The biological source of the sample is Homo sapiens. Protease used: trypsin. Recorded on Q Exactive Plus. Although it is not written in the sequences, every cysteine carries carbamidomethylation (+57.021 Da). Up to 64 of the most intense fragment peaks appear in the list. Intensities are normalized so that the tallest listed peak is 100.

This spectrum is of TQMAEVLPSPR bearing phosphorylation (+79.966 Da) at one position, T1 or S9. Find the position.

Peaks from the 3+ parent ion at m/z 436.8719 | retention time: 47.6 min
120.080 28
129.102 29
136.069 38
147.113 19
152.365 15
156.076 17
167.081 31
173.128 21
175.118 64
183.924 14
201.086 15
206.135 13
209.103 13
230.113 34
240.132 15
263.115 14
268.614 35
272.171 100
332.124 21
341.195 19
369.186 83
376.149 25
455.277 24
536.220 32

The modification is on S9: TQMAEVLPS[+79.9663]PR. The ions b2 at 230.113, y4²⁺ at 268.614 and y4 at 536.220 fit S9 and not T1.

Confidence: 98%
Ion assignments: y1 175.118, y2 272.171, y4 536.220, y4²⁺ 268.614, b2 230.113, y3-H3PO4 341.195, MAE internal 332.124